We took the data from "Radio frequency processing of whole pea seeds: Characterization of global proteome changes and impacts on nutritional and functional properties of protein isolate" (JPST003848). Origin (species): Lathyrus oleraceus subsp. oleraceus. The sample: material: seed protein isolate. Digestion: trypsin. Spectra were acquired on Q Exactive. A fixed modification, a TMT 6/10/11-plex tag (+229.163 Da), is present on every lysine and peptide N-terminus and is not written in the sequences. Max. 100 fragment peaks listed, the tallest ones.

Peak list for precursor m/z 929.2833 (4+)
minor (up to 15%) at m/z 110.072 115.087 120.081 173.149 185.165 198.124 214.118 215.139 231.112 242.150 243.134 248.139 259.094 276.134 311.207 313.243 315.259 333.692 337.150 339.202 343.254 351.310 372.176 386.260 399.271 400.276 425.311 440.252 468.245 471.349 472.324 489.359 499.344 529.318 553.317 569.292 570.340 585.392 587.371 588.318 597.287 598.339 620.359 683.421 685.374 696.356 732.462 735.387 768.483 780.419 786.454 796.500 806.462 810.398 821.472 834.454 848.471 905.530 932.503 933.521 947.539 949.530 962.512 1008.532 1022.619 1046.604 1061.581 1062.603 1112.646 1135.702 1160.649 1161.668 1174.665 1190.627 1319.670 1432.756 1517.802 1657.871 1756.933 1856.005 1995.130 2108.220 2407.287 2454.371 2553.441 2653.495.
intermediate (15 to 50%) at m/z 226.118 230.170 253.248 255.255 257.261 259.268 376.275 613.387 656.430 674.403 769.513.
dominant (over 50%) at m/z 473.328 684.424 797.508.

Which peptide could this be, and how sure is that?
IGVNAIPQIEEVNIFKDDVVIQFSNPK, very strong, 99%

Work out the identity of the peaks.
- imm. F, 120.08
- PQ-28 internal, 198.12
- VN internal, 214.12
- IE-28 internal, 215.14
- PQ internal, 226.12
- intact tag, 230.17
- QI internal, 242.15
- IE internal, 243.13
- QF-28 internal, 248.14
- EE internal, 259.09
- QF internal, 276.13
- a1, 315.26
- IPQ internal, 339.20
- b1, 343.25
- IEE internal, 372.18
- y1, 376.28
- b2, 400.28
- PQIE internal, 468.25
- a3, 471.35
- y2, 473.33
- b3, 499.34
- y3-17, 570.34
- a4, 585.39
- y3, 587.37
- KDD internal, 588.32
- PQIEE internal, 597.29
- b4, 613.39
- FKD internal, 620.36
- a5, 656.43
- y4, 674.40
- b5, 684.42
- PQIEEV internal, 696.36
- NIFK internal, 732.46
- FKDD internal, 735.39
- a6, 769.51
- b6, 797.51
- y5, 821.47
- y6-17, 932.50
- y6, 949.53
- b8, 1022.62
- b9, 1135.70
- y13, 1995.13
- y14, 2108.22
- b18, 2454.37
- b19, 2553.44

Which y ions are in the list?
y1, y2, y3, y4, y5, y6, y13 and y14.

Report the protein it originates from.
Nascent polypeptide-associated complex subunit beta (KIW84_074232, A0A9D4ZXR2, Pisum sativum), residues 72 to 98.

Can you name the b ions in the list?
b1, b2, b3, b4, b5, b6, b8, b9, b18 and b19.